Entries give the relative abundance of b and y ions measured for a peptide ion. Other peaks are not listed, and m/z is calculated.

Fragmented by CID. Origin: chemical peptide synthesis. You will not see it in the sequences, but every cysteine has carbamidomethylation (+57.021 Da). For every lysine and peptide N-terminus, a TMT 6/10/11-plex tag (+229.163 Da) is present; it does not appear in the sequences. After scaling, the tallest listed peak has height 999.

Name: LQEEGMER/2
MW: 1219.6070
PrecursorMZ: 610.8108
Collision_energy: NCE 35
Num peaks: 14
175.119 120 y1
304.162 20 y2
343.254 310 b1
435.202 30 y3
471.313 260 b2
492.223 999 y4
600.355 689 b3
621.266 490 y5
729.398 929 b4
750.309 180 y6
786.419 430 b5
878.367 410 y7
917.460 539 b6
1046.503 879 b7

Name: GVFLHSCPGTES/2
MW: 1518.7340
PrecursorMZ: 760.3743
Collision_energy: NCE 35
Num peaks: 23
287.192 20 b1
336.140 30 y3
386.260 70 b2
393.162 10 y4
435.755 110 b6^2
490.214 979 y5
515.771 220 b7^2
533.328 150 b3
564.297 80 b8^2
567.748 20 y10^2
592.808 240 b9^2
617.282 40 y11^2
643.332 240 b10^2
646.413 440 b4
650.245 270 y6
707.853 789 b11^2
737.277 150 y7
783.471 480 b5
870.503 360 b6
874.336 130 y8
987.420 60 y9
1030.534 999 b7
1134.488 50 y10

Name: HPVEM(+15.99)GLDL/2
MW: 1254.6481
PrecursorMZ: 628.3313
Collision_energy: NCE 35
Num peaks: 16
247.129 20 y2
346.700 10 b4^2
367.229 130 b1
417.234 20 y4
420.218 110 b5^2
448.729 340 b6^2
505.271 340 b7^2
562.784 779 b8^2
563.350 999 b3
564.270 130 y5
692.393 100 b4
693.312 90 y6
839.428 50 b5
889.434 80 y8
896.450 30 b6
1009.534 50 b7

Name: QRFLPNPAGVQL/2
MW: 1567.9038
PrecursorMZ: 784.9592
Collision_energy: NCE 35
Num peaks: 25
260.160 30 y2
358.229 30 b1
359.229 10 y3
493.293 160 b6^2
514.330 50 b2
541.819 150 b7^2
577.338 390 b8^2
584.340 280 y6
605.848 739 b9^2
606.348 300 y11^2
655.383 999 b10^2
661.398 90 b3
698.383 40 y7
719.412 879 b11^2
774.482 320 b4
795.436 130 y8
871.535 30 b5
908.520 30 y9
985.578 519 b6
1055.588 10 y10
1082.631 10 b7
1153.668 150 b8
1210.689 130 b9
1211.690 110 y11
1309.758 280 b10

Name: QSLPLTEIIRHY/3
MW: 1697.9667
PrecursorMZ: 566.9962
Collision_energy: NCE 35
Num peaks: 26
182.081 50 y1
294.666 200 y4^2
319.140 140 y2
351.208 150 y5^2
358.229 50 b1
415.730 100 y6^2
445.261 220 b2
466.253 280 y7^2
475.241 300 y3
522.795 20 y8^2
558.345 999 b3
571.322 60 y9^2
588.325 669 y4
655.398 20 b4
671.380 20 y11^2
690.924 979 b10^2
701.409 470 y5
759.454 859 b11^2
768.482 609 b5
830.452 360 y6
869.529 90 b6
931.500 360 y7
998.572 220 b7
1044.584 50 y8
1111.656 30 b8
1141.636 40 y9

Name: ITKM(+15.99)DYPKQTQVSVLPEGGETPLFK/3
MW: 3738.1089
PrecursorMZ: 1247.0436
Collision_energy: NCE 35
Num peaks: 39
376.276 30 y1
523.344 60 y2
532.315 15 b5^2
652.358 15 y10^2
708.900 15 y11^2
733.481 283 y4
801.560 30 b3
834.529 104 y5
841.002 15 b8^2
905.031 45 b9^2
955.555 15 b10^2
963.571 15 y6
966.038 30 y16^2
1019.584 149 b11^2
1020.593 89 y7
1063.622 313 b5
1069.118 149 b12^2
1077.614 209 y8
1112.634 179 b13^2
1162.169 253 b14^2
1206.657 45 y9
1208.696 15 y18^2
1218.711 641 b15^2
1257.223 45 y19^2
1267.237 15 b16^2
1303.710 999 y10
1331.758 45 b17^2
1338.754 492 y20^2
1388.780 15 b19^2
1416.794 268 y11
1453.301 60 b20^2
1503.825 60 b21^2
1515.862 45 y12
1602.894 149 y13
1608.893 30 b23^2
1682.427 30 b24^2
1698.938 30 y24^2
1701.962 30 y14
1931.069 15 y16